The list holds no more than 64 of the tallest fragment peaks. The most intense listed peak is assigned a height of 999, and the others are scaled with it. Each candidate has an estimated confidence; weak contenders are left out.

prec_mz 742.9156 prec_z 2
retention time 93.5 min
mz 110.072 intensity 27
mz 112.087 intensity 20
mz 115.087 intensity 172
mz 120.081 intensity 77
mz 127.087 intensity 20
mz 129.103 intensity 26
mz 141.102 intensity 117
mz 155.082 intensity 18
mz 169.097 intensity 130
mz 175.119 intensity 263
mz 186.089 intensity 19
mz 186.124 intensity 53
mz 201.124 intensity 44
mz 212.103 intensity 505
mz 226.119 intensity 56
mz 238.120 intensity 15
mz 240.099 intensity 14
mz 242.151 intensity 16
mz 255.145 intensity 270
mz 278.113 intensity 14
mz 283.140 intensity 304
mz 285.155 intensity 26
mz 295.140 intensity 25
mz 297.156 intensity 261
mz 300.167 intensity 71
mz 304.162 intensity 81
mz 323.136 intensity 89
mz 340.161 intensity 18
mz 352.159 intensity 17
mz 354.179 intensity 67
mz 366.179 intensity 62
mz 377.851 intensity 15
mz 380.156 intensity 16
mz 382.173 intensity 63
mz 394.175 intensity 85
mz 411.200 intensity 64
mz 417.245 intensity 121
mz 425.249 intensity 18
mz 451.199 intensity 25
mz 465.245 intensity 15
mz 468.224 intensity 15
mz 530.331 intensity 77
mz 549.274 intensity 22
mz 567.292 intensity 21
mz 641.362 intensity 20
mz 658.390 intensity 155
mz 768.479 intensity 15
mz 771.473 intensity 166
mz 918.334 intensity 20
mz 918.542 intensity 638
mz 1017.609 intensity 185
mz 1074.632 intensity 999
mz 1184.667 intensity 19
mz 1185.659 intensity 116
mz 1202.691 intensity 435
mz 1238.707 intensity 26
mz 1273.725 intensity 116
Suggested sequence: GGPAQGVFLQILER
Est. probability: 0.99
Molecular formula: C67H109N19O19; Theoretical neutral mass: 1483.8147 Da; Share of listed intensity explained: 87%; Bond coverage: 11 of 13; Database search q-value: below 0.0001; Neutral mass: 1483.817 Da; Order not fixed by the main ion series: G1-P3
Interpreted peaks: {"imm. R-NH3": 112.087, "imm. F": 120.081, "int. GP-CO": 127.087, "int. PA-CO": 141.102, "int. GP": 155.082, "int. PA": 169.097, "y1": 175.119, "int. QG": 186.089, "b3": 212.103, "int. GPA": 226.119, "int. LQ": 242.151, "a4": 255.145, "b4": 283.140, "int. QGV": 285.155, "int. PAQ": 297.156, "y2": 304.162, "int. GPAQ": 354.179, "b5-NH3": 394.175, "b5": 411.200, "y3": 417.245, "b6-NH3": 451.199, "b6": 468.224, "y4": 530.331, "b7-H2O": 549.274, "b7": 567.292, "y5-NH3": 641.362, "y5": 658.390, "y6": 771.473, "y7": 918.542, "y8": 1017.609, "y9": 1074.632, "y10-NH3": 1185.659, "y10": 1202.691, "y11": 1273.725}

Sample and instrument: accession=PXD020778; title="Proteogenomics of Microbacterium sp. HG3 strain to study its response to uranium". Source species: Microbacterium sp. Recorded for this sample: strain: HG3. For digestion, trypsin was used. Data acquired on Q Exactive HF.